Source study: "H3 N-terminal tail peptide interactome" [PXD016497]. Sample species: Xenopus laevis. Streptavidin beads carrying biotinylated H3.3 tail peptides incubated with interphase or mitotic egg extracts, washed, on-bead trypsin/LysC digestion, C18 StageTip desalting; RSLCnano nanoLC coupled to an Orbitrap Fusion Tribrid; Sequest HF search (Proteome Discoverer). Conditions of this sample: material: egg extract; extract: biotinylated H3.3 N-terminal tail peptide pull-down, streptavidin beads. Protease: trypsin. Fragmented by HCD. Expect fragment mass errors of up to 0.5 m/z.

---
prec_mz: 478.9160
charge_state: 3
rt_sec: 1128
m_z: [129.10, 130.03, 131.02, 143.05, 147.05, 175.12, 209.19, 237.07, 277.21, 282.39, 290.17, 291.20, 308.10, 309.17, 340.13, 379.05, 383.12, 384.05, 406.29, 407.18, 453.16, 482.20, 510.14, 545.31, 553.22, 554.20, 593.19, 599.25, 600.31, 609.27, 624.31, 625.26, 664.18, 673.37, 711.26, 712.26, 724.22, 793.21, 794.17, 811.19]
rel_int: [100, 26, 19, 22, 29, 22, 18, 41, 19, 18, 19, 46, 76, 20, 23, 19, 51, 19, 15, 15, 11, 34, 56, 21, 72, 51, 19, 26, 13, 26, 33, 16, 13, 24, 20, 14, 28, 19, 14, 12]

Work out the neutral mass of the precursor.
The calculation (m/z − 1.00728) × 3 returns 1433.726 Da.

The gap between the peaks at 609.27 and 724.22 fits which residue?
The distance between the peaks is 114.95, which fits the residue mass of aspartate (D), 115.03.

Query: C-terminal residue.
K, lysine.

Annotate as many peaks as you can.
{"147.05": "y1 +K", "383.12": "y3 +HV", "482.20": "y4 +V", "553.22": "y5 +A", "277.21": "y5^2+", "624.31": "y6 +A", "711.26": "y7 +S", "308.10": "b3 +AVH", "510.14": "b5 +SD", "609.27": "b6 +V", "724.22": "b7 +D", "811.19": "b8 +S", "406.29": "b8^2+", "129.10": "y1-18", "673.37": "y13-18^2+", "290.17": "b3-18", "793.21": "b8-18", "143.05": "a2", "625.26": "y6 13C"}

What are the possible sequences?
AVHSDVDSAAVHVK
Estimated confidence: very high

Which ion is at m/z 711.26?
At m/z 711.26: y7, corresponding to the last 7 residues (SAAVHVK), charge 1+.

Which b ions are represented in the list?
b3, b5, b6, b7 and b8.

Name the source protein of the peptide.
Propionyl-CoA carboxylase alpha chain, mitochondrial (pcca.L, A0A1L8HH71), residues 87 to 100.